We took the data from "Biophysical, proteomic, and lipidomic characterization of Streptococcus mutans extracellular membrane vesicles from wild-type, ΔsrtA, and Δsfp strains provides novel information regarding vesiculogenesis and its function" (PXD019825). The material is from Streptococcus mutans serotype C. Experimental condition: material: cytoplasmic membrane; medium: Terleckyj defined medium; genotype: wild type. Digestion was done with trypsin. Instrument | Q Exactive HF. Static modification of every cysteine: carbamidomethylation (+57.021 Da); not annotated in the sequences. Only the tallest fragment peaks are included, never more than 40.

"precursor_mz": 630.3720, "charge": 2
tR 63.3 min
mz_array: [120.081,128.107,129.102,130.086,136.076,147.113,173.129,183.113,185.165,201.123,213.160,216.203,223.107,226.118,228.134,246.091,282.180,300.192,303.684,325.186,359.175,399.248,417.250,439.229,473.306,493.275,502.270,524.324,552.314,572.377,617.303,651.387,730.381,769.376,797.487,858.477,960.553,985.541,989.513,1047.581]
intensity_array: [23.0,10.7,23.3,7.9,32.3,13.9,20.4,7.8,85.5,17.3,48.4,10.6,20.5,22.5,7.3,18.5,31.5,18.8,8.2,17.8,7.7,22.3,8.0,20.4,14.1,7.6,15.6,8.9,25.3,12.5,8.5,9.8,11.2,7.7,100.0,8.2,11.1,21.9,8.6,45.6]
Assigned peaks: {"147.113": "y1 +K", "473.306": "y4 +NIV", "572.377": "y5 +V", "797.487": "y7 +PQ", "399.248": "y7^2", "960.553": "y8 +Y", "1047.581": "y9 +S", "213.160": "b2 +VL", "300.192": "b3 +S", "129.102": "y1-18", "130.086": "y1-17", "282.180": "b3-18", "185.165": "a2", "173.129": "LS-28 internal", "183.113": "LS-18 internal", "201.123": "LS internal", "226.118": "PQ internal", "228.134": "QV internal", "325.186": "PQV internal", "439.229": "PQVN internal", "552.314": "PQVNI internal", "651.387": "PQVNIV internal", "136.076": "imm Y"}
Candidate: VLSYPQVNIVK
Confidence: very high
PTMs: none; Molecular formula: C59H98N14O16; Precursor error: +0.7 ppm; Explained intensity: 75%; Backbone bonds with an ion: 6 of 10; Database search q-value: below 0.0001; Source protein: CRISPR-associated endonuclease Cas9 (cas9, Q8DTE3); Residues: 1065-1075; Protein's organism: Streptococcus mutans; Measured neutral mass: 1258.729 Da